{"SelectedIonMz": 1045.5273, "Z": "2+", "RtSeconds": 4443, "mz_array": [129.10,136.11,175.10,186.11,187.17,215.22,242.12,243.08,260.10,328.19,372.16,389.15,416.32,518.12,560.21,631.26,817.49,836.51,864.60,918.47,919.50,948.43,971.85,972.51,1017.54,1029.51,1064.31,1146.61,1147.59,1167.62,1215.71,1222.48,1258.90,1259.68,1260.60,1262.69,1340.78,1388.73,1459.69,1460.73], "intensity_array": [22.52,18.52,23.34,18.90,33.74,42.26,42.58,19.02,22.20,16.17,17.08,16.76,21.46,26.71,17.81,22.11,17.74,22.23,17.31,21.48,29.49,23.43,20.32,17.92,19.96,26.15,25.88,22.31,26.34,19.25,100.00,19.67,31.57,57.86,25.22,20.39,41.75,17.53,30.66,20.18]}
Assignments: 260.10 is y2 +LK; 389.15 is y3 +E; 518.12 is y4 +E; 631.26 is y5 +L; 187.17 is b2 +DA; 1259.68 is b11; 1388.73 is b12 +E; 1459.69 is b13 +A; 972.51 is b17 2+; 129.10 is y1-H2O; 242.12 is y2-H2O; 372.16 is y3-NH3; 1260.60 is b11 isotope; 1460.73 is b13 isotope
Ranking:
1. DAIRSM[Oxidation]LEAQQEALEELK 0.98
Modified residues: oxidation on M6; Theoretical neutral mass: 2089.0361 Da; Intensity explained: 35%; From protein: Large ribosomal subunit protein mL40 (Mrpl40, Q9Z2Q5); Location: 134-151; Protein's organism: Mus musculus; Residues the ladder does not order: D1-A2, I3-Q11

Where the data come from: Proteolysis: trypsin. The mass spectrometer used was Orbitrap Fusion, with HCD as the fragmentation method. Fragment tolerance: 0.5 m/z.